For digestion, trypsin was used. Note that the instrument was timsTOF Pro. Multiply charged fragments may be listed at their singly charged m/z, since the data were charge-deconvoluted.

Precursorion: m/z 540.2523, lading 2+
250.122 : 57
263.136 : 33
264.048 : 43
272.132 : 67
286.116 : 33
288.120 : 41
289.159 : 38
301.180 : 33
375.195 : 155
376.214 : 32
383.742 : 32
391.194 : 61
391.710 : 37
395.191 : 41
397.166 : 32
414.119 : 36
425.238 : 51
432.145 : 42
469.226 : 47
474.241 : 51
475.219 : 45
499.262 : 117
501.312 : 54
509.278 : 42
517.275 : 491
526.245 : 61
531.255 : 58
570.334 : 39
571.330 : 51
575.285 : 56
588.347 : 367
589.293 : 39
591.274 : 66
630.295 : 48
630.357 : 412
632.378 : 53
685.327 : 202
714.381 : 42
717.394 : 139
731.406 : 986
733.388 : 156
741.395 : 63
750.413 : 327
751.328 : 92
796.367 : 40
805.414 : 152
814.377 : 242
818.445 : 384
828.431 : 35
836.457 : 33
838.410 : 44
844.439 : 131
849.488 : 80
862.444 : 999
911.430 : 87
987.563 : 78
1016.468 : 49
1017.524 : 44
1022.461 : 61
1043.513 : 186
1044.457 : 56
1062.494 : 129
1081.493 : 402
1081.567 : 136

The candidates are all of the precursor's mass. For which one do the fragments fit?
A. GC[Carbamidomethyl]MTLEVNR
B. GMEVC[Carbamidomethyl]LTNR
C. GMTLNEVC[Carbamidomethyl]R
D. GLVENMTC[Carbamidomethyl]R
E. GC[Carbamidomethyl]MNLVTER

Choice A (GC[Carbamidomethyl]MTLEVNR). How many b and y ions does each candidate match? 6 for A, 2 for B, 1 for C, 1 for D and 3 for E.

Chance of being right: 0.99
What each peak is:
y7: 862.44
y6: 731.41
y4: 517.28
y5: 630.36
y7-H2O: 844.44
y4-H2O: 499.26
y2-NH3: 272.13
y8: 1022.46
precursor-H2O^2: 531.26
int(MTLE): 475.22
y6-NH3: 714.38
b4-H2O: 432.15
y2: 289.16